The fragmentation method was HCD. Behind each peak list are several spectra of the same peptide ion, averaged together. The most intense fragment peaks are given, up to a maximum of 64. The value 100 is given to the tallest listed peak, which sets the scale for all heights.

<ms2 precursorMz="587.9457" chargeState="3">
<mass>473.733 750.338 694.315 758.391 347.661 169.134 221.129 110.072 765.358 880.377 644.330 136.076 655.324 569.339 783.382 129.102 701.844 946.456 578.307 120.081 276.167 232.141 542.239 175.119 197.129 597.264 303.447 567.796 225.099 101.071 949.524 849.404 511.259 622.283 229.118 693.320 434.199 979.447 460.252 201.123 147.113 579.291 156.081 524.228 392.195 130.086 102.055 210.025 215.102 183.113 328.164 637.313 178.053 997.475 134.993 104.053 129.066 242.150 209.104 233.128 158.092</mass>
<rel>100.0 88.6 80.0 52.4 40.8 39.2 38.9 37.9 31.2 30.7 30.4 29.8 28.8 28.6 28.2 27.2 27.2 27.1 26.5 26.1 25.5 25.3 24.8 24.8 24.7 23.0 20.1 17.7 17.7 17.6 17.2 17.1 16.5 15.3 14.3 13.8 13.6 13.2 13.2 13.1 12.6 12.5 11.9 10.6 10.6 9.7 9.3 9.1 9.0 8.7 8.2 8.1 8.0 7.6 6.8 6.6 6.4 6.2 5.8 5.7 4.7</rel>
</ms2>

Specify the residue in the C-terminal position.
Arginine, i.e. R.

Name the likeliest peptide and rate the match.
#1 AHTTMLQVDAPYSDGR (firm)

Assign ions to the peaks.
mz,ion
101.071,Q immonium
104.053,M immonium
110.072,H immonium
136.076,Y immonium
158.092,y(1)-NH3
175.119,y(1)
209.104,b(2)
232.141,y(2)
328.164,b(6)^2+
347.661,y(6)^2+
392.195,b(7)^2+
434.199,y(4)
524.228,b(5)-H2O
542.239,b(5)
597.264,y(5)
637.313,b(6)-H2O
655.324,b(6)
694.315,y(6)
765.358,y(7)
783.382,b(7)
880.377,y(8)
979.447,y(9)
997.475,b(9)

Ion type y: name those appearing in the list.
y1, y2, y4, y5, y6, y7, y8 and y9.

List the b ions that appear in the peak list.
b2, b5, b6, b7 and b9.